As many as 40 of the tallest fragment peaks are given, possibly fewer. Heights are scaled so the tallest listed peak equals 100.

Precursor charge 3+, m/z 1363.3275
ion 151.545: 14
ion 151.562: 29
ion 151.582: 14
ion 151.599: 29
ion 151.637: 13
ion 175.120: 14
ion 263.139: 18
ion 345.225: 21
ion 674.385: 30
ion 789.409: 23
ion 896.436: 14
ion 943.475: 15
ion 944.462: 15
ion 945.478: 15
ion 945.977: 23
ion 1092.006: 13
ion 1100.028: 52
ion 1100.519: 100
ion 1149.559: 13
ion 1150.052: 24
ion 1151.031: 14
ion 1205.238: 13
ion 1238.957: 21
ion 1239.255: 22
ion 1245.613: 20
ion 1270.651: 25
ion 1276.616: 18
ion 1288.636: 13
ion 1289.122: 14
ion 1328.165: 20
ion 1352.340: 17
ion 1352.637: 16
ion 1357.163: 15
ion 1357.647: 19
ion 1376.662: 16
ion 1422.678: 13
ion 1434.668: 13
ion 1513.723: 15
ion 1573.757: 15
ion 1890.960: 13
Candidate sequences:
* VYITSQNHGFATDDKIVPAGSELMHMNLNDDTVEGIR (0.45)
* VYLTSQNHGFATDDKIVPAGSELMHMNLNDDTVEGIR (0.45)
Mass alone cannot separate the I and L versions.
Peak labels, assuming the first:
ion 151.545: 14 [?]
ion 151.562: 29 [?]
ion 151.582: 14 [?]
ion 151.599: 29 [?]
ion 151.637: 13 [?]
ion 175.120: 14 [y(1)]
ion 263.139: 18 [b(2)]
ion 345.225: 21 [y(3)]
ion 674.385: 30 [y(6)]
ion 789.409: 23 [y(7)]
ion 896.436: 14 [?]
ion 943.475: 15 [b(8)]
ion 944.462: 15 [?]
ion 945.478: 15 [b(17)++]
ion 945.977: 23 [b(17)++ isotope]
ion 1092.006: 13 [?]
ion 1100.028: 52 [y(20)++]
ion 1100.519: 100 [?]
ion 1149.559: 13 [y(21)++]
ion 1150.052: 24 [y(21)++ isotope]
ion 1151.031: 14 [?]
ion 1205.238: 13 [?]
ion 1238.957: 21 [?]
ion 1239.255: 22 [?]
ion 1245.613: 20 [y(11)]
ion 1270.651: 25 [?]
ion 1276.616: 18 [?]
ion 1288.636: 13 [?]
ion 1289.122: 14 [?]
ion 1328.165: 20 [?]
ion 1352.340: 17 [?]
ion 1352.637: 16 [?]
ion 1357.163: 15 [?]
ion 1357.647: 19 [p-NH3+++]
ion 1376.662: 16 [y(12)]
ion 1422.678: 13 [?]
ion 1434.668: 13 [b(13)]
ion 1513.723: 15 [y(13)]
ion 1573.757: 15 [?]
ion 1890.960: 13 [?]

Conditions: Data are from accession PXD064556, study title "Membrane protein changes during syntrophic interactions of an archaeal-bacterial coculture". Organisms in this study: Nitratidesulfovibrio vulgaris str. Hildenborough and Methanococcus maripaludis S2. Sample conditions: treatment: monoculture; material: whole cells; medium: CCMA medium, anaerobic, 37 °C; time: stationary phase. The protease used was trypsin. Recorded with HCD fragmentation (instrument: Orbitrap Exploris 480).